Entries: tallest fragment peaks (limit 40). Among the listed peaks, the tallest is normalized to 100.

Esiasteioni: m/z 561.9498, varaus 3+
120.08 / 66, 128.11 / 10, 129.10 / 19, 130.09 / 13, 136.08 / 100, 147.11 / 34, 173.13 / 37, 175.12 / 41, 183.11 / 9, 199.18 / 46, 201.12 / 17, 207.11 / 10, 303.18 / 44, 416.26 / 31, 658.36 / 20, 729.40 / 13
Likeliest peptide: LLEDSFSYANQLGAR (0.90)
Mods: none | Chemical formula: C74H114N20O25 | Monoisotopic mass: 1682.8264 Da | Precursor mass error: +0.7 ppm | Cleavages seen: 5 of 14 | Measured neutral mass: 1682.828 Da
Annotation:
175.12  y1+
303.18  y3+
416.26  y4+
658.36  y6+
729.40  y7+
199.18  a2+
120.08  imm F
136.08  imm Y

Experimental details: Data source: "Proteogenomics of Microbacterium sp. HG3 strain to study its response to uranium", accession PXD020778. Sample source (organism): Microbacterium sp. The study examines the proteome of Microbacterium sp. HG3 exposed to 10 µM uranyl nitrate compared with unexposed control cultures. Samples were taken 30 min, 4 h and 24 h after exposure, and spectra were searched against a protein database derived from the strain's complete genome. Recorded for this sample: strain: HG3. Enzyme: trypsin. Tandem mass spectra were obtained on Q Exactive HF.